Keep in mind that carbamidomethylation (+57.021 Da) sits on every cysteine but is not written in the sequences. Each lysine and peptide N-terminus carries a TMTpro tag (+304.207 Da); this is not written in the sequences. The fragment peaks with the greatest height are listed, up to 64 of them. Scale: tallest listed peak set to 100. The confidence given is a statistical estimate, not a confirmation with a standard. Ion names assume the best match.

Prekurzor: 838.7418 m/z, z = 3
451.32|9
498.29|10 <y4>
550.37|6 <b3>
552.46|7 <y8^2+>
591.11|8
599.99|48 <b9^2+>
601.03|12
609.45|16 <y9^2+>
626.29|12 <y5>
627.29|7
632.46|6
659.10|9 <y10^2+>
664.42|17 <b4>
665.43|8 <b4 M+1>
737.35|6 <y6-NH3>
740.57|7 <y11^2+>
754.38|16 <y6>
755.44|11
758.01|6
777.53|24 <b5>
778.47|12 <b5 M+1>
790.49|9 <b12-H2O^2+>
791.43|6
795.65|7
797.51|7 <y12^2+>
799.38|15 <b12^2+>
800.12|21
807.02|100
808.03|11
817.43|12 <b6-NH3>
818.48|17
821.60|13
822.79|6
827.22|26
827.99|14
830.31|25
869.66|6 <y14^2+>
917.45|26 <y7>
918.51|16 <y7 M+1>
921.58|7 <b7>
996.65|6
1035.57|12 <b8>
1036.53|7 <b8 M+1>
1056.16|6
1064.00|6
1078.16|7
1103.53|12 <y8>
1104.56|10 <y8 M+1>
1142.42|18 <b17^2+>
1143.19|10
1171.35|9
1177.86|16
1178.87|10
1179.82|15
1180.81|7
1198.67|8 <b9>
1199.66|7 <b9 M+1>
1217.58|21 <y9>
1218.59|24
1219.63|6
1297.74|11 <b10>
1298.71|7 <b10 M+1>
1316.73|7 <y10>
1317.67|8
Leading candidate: STGNIGSNYVNWYQQHEGR 0.99
PTMs: only the fixed ones
Calculated mass: 2513.2008 Da
Mass error: +1.1 ppm
Explained intensity: 49%
Bond coverage: 13 of 18
Precursor neutral mass: 2513.204 Da
Order not fixed by the main ion series: S1-G3, G6-S7, H16-E17, G18-R19

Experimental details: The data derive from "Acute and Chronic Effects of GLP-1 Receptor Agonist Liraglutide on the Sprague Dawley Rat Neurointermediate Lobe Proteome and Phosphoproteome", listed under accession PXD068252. The sample material stems from Rattus norvegicus. Sample details: material: neurointermediate lobe of pituitary; strain: Sprague Dawley; fraction: 10. Digestion protease: trypsin. Spectra from Orbitrap Fusion Lumos, fragmentation method CID. Fragment tolerance: 0.5 m/z.